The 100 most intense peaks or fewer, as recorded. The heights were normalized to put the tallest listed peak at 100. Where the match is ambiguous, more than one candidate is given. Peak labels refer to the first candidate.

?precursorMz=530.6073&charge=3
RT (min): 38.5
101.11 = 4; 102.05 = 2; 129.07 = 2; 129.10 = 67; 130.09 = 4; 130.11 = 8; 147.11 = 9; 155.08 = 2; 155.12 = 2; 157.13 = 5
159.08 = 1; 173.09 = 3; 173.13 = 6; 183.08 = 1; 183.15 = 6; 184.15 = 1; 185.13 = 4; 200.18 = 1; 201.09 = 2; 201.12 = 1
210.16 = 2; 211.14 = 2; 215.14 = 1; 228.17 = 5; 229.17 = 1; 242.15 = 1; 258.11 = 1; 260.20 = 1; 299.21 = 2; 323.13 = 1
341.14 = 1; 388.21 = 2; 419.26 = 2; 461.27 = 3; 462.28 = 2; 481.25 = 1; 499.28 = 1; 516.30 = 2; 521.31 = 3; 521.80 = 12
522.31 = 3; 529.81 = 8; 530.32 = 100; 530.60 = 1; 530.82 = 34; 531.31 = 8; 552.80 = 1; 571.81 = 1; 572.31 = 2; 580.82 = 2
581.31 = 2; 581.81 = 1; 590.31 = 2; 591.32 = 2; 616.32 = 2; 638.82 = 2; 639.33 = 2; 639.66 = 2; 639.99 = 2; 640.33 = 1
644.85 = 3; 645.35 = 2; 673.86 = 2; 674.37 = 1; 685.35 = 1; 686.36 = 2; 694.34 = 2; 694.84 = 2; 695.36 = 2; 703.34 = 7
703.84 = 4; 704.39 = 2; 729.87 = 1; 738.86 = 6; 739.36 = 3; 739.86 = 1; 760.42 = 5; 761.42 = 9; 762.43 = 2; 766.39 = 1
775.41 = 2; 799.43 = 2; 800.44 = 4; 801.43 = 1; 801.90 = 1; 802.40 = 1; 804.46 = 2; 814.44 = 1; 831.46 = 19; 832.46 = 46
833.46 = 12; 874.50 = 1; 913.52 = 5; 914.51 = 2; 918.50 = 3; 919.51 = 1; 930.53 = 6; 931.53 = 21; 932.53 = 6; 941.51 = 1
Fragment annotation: 147.11 [y1 +K]; 419.26 [y4 +SGK]; 804.46 [y8]; 918.50 [y9 +N]; 516.30 [y10++ +L]; 580.82 [y11++ +E]; 644.85 [y13++ +GA]; 695.36 [y14++ +T]; 201.09 [b2 +EA]; 129.10 [y1-H2O]; 130.09 [y1-NH3]; 571.81 [y11-H2O++]; 572.31 [y11-NH3++]; 686.36 [y14-H2O++]; 183.08 [b2-H2O]; 341.14 [b4-H2O]; 102.05 [a1]; 173.09 [a2]; 101.11 [immonium K]; 130.11 [y1-H2O M+1]; 645.35 [y13++ M+1]; 919.51 [y9 M+1]
Best match: EATGAELNGNTISGKK [probable]
Mods: none
Intensity explained: 22%
Precursor neutral mass: 1588.800 Da
Probable second peptide in the scan: KVAGLESNIK (2+), giving 228.17 [b2]; 260.20 [y2]; 299.21 [b3]; 461.27 [y4]; 590.31 [y5]; 760.42 [y7]; 799.43 [b8]; 831.46 [y8]; 930.53 [y9]

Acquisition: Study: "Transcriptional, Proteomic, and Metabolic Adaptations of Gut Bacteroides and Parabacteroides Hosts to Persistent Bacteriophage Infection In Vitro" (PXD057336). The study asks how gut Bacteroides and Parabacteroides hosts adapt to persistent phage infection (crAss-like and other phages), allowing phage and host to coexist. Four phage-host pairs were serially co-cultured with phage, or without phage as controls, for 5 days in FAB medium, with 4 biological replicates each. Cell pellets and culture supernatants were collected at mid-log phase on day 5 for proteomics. Peptides were produced with trypsin as the protease. Instrument and fragmentation method: Orbitrap Exploris 480, HCD.